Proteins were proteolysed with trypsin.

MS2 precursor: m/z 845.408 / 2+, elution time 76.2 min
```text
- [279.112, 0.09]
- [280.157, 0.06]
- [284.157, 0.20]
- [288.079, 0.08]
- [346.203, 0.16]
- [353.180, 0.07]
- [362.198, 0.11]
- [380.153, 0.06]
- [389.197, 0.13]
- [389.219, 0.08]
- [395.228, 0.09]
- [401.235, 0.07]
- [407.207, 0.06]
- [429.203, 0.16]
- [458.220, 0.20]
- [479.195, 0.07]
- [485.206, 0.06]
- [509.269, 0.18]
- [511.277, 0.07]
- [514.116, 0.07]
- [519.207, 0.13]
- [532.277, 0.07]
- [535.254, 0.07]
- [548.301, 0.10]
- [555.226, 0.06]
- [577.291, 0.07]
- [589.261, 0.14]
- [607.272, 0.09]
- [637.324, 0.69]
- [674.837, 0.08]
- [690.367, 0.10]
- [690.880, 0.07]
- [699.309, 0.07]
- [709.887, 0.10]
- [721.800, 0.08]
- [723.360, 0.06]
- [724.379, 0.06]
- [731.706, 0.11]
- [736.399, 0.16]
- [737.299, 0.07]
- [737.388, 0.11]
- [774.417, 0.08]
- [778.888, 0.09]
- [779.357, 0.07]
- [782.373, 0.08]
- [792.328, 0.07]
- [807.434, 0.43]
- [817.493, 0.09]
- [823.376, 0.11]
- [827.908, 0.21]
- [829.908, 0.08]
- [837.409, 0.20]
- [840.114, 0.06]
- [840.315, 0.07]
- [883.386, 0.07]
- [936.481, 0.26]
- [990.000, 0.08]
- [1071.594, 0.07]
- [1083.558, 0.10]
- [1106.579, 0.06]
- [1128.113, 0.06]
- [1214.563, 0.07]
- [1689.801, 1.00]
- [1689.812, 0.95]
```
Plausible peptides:
#1 TSLSSMFEAVGAYAAGK 99%
Mods: none | Intensity explained: 43% | Bonds covered: 8 of 16 | Measured neutral mass: 1688.801 Da | Order taken from the database: T1-S4, S5-M6, G11-A12, A14-K17
Marked peaks: 1689.81 (p), 637.32 (y7), 807.43 (y9), 936.48 (y10), 284.16 (b3-H2O), 458.22 (b5-H2O), 509.27 (y5), 346.20 (y4), 736.40 (y8), 589.26 (b6-H2O), 389.20 (b4), 1083.56 (y11), 607.27 (b6), 479.20 (internal MFEA), 883.39 (b8)